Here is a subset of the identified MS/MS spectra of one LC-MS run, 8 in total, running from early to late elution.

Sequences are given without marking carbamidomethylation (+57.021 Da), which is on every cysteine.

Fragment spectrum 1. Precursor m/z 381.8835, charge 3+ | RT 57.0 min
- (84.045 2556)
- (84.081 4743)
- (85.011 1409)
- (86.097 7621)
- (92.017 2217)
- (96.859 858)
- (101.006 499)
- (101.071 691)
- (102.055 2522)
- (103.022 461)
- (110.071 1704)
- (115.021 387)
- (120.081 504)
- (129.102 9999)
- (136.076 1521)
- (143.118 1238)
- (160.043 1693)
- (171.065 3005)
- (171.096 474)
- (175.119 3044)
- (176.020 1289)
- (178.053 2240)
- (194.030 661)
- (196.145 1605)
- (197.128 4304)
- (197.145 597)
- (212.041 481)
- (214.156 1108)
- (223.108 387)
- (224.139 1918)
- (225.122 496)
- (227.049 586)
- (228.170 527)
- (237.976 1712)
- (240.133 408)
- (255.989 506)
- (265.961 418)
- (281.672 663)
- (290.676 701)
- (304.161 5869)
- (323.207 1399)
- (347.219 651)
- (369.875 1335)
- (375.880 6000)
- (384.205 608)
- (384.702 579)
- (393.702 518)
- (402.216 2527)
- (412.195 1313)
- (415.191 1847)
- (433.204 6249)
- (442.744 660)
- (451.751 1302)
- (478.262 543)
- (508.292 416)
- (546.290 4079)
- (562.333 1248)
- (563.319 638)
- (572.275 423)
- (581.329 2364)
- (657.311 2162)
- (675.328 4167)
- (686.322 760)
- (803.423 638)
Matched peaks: 86.097 [imm. L/I] | 433.204 [y3] | 375.880 [prec-H2O 3+] | 304.161 [y2] | 84.081 [imm. K-NH3] | 675.328 [y5] | 546.290 [y4] | 175.119 [y1] | 84.045 [imm. E-H2O] | 402.216 [y6 2+] | 102.055 [imm. E] | 581.329 [b5-NH3] | 224.139 [b2-H2O] | 415.191 [y3-H2O] | 323.207 [b3-H2O] | 451.751 [y7 2+] | 214.156 [a2] | 290.676 [b5-H2O 2+] | 101.071 [a1] | 442.744 [y7-H2O 2+] | 347.219 [b6-H2O 2+] | 803.423 [y6] | 228.170 [internal-VK] | 393.702 [y6-NH3 2+] | 225.122 [b2-NH3] | 508.292 [y8 2+]
Peptide call: QLVKELEER
Match probability: 0.99
Molecular formula: C49H86N14O17
Bonds covered: 8 of 8
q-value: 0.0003
Neutral mass: 1142.629 Da

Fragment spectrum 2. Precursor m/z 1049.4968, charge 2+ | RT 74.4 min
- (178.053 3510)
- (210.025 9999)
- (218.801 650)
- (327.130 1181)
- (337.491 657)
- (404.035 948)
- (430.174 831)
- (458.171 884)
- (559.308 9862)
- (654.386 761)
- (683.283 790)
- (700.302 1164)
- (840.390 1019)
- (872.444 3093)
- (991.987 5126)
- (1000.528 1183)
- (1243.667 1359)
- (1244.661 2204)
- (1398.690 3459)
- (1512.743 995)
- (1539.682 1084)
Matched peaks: 559.308 [y5] | 991.987 [y17 2+] | 1398.690 [y12] | 872.444 [y8] | 1000.528 [y9] | 327.130 [b3] | 700.302 [b6] | 1539.682 [b13] | 1512.743 [y13] | 458.171 [b4] | 430.174 [a4] | 683.283 [b6-NH3]
Peptide call: DPNMKNPWDKPTDPDSIK
Match probability: 0.90
Molecular formula: C91H140N24O31S
Bonds covered: 8 of 17
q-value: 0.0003
Organism: Arabidopsis thaliana
Neutral mass: 2096.979 Da

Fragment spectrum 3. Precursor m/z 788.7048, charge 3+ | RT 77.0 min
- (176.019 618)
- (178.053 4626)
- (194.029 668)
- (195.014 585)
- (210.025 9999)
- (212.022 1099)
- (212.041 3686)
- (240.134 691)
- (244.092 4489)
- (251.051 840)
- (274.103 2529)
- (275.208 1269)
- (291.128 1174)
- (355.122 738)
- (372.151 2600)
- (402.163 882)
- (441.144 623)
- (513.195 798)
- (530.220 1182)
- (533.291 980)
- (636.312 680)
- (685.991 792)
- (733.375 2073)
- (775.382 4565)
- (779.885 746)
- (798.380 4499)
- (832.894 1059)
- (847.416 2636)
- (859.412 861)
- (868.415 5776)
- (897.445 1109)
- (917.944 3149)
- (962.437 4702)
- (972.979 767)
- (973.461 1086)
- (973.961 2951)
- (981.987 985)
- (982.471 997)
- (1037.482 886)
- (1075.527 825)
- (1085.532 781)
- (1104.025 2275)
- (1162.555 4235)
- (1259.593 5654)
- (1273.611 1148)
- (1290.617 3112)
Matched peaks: 868.415 [y15 2+] | 962.437 [y8] | 775.382 [y13 2+] | 244.092 [internal-DQ] | 1162.555 [y10] | 917.944 [y16 2+] | 1290.617 [y11] | 847.416 [y7] | 372.151 [internal-DQQ] | 274.103 [b3] | 733.375 [y6] | 275.208 [y2] | 530.220 [b5] | 973.461 [y17-NH3 2+] | 832.894 [y14 2+] | 981.987 [y17 2+] | 533.291 [y4] | 1037.482 [y18-NH3 2+] | 402.163 [b4] | 859.412 [y15-H2O 2+] | 1075.527 [y9] | 513.195 [b5-NH3] | 972.979 [y17-H2O 2+]
Peptide call: SADQQVADMKQSLDNAEEEKK
Match probability: 0.99
Molecular formula: C95H158N28O40S
Bonds covered: 14 of 20
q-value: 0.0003
Neutral mass: 2363.093 Da

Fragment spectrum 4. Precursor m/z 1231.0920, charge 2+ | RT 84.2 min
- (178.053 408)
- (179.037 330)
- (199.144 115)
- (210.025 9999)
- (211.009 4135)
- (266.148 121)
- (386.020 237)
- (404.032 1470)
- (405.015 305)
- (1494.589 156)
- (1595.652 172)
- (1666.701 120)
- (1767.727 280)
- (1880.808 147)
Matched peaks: 1767.727 [y17] | 1595.652 [y15] | 1494.589 [y14] | 1880.808 [y18] | 199.144 [b2]
Peptide call: VVVPSVITATGDQSNESNESNEGK
Match probability: 0.90
Molecular formula: C100H165N29O43
Bonds covered: 5 of 23
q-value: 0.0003
Neutral mass: 2460.169 Da

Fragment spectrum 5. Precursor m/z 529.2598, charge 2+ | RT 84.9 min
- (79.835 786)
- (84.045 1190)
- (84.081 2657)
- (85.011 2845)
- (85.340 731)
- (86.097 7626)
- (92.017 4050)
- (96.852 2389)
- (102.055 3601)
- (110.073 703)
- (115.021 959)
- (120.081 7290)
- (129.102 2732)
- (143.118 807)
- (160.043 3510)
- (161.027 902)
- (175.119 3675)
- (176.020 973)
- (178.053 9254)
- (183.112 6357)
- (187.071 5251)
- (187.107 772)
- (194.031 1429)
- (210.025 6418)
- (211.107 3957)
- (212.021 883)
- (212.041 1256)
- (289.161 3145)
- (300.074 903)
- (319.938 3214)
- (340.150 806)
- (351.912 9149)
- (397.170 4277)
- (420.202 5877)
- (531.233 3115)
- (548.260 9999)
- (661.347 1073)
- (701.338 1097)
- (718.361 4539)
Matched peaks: 548.260 [y4] | 86.097 [imm. L/I] | 183.112 [a2] | 420.202 [y3] | 187.071 [internal-EG] | 718.361 [y6] | 397.170 [b4] | 211.107 [b2] | 175.119 [y1] | 102.055 [imm. E] | 289.161 [y2] | 531.233 [y4-NH3] | 84.045 [a1] | 701.338 [y6-NH3] | 661.347 [y5] | 340.150 [b3]
Peptide call: [Gln->pyro-Glu]-QVEGLQMNR
Match probability: 0.99
Molecular formula: C43H72N14O15S
Bonds covered: 7 of 8
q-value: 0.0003
Neutral mass: 1056.505 Da

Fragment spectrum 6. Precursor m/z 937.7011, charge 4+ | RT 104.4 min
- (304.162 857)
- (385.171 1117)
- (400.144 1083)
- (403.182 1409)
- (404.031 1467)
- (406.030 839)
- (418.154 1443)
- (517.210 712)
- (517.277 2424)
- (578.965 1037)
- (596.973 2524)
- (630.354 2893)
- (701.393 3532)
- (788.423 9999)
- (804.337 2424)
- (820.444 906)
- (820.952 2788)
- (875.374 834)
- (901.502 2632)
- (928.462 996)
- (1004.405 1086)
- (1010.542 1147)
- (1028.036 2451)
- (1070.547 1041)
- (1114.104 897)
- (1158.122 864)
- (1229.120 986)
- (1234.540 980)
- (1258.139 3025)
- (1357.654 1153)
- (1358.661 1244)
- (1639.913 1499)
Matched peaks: 788.423 [y7] | 701.393 [y6] | 630.354 [y5] | 901.502 [y8] | 517.277 [y4] | 804.337 [b8] | 1639.913 [y15] | 418.154 [b4] | 403.182 [internal-SSEV] | 1004.405 [b10] | 400.144 [b4-H2O] | 1229.120 [y24 2+] | 820.444 [y15 2+] | 304.162 [y2] | 875.374 [b9]
Peptide call: NSSEVSAEAETEGGSSTAVDEAPKESPSLISALNVER
Match probability: 0.90
Molecular formula: C153H251N43O66
Bonds covered: 12 of 36
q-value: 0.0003
Neutral mass: 3746.775 Da

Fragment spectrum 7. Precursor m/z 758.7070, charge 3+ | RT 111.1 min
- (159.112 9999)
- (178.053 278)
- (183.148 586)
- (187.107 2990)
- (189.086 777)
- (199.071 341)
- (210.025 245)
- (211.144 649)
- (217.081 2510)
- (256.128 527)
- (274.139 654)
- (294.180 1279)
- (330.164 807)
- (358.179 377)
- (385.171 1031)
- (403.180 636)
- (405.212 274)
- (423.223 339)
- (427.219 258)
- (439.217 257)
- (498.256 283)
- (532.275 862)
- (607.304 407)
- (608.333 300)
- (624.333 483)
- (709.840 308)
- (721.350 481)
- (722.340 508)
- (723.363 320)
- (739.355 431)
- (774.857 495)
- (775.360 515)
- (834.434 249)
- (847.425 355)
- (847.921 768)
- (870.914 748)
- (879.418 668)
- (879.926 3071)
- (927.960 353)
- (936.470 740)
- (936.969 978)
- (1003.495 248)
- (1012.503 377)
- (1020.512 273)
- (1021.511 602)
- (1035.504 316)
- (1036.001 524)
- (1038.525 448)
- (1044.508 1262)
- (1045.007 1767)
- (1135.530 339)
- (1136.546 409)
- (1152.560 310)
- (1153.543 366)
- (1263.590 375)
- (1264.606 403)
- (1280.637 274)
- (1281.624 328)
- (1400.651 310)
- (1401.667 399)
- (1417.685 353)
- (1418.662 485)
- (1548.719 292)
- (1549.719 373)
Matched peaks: 159.112 [a2] | 879.926 [y14 2+] | 187.107 [b2] | 217.081 [internal-SE] | 1045.007 [y17 2+ isotope] | 294.180 [y2] | 1044.508 [y17 2+] | 385.171 [b4-H2O] | 936.969 [y15 2+ isotope] | 330.164 [internal-SEL] | 189.086 [internal-SE-CO] | 870.914 [y14-H2O 2+] | 936.470 [y15 2+] | 274.139 [b3] | 211.144 [internal-LP] | 403.180 [b4] | 183.148 [internal-LP-CO] | 256.128 [b3-H2O] | 1036.001 [y17-NH3 2+] | 775.360 [y12 2+ isotope] | 774.857 [y12 2+] | 1263.590 [y10-NH3] | 1549.719 [y12 isotope] | 927.960 [y15-NH3 2+] | 1417.685 [y11] | 199.071 [internal-SE-H2O] | 1135.530 [y9-NH3] | 423.223 [y3] | 1035.504 [y17-H2O 2+] | 1152.560 [y9] | 1400.651 [y11-NH3] | 608.333 [y5] | 1548.719 [y12] | 498.256 [b5-H2O] | 405.212 [y3-H2O] | 1280.637 [y10] | 1020.512 [y8-NH3] | 427.219 [internal-SELP]
Peptide call: SVSELPIMHQDW[Oxidation]LNGKEFK
Match probability: 0.90
Molecular formula: C102H156N26O31S
Bonds covered: 11 of 18
Neutral mass: 2273.099 Da

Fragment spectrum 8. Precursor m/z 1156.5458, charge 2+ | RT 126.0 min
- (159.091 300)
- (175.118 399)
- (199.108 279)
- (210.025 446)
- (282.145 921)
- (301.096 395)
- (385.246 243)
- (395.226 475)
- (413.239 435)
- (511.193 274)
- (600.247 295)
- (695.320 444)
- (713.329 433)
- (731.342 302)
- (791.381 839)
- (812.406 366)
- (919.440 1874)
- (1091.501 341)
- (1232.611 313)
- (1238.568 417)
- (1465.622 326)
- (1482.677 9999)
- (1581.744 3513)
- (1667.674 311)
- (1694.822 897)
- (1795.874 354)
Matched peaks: 1482.677 [y12] | 1581.744 [y13] | 919.440 [y7] | 1694.822 [y14] | 791.381 [y6] | 413.239 [internal-PTTI] | 713.329 [b7-H2O] | 1238.568 [y10] | 175.118 [y1] | 301.096 [b3-H2O] | 812.406 [b8-H2O] | 1795.874 [y15] | 1091.501 [y9] | 731.342 [b7] | 159.091 [imm. W] | 600.247 [b6-H2O] | 199.108 [internal-PT]
Peptide call: ASCPTTIVPFFGDQPFWGER
Match probability: 0.90
Molecular formula: C107H150N26O30S
Bonds covered: 9 of 19
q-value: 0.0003
Neutral mass: 2311.077 Da

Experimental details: The sample material stems from Arabidopsis thaliana. The study asks which proteins associate with the BPM substrate adaptors of CUL3-based E3 ubiquitin ligases that regulate the jasmonate transcription factors MYC2, MYC3 and MYC4. GFP-BPM6 complexes were immunoprecipitated from transgenic Arabidopsis seedlings with anti-GFP beads, with anti-HA beads as negative controls, in biological duplicates each split into three affinity purification replicates. Seedlings ground in liquid nitrogen, lysed in Tris/NaCl/Triton buffer; GFP-BPM6 complexes immunoprecipitated with anti-GFP µMACS microbeads (anti-HA beads as negative control), eluted in SDS buffer; LC-MS/MS on Q Exactive. Digestion of the proteins employed trypsin. The peptides were measured on Q Exactive.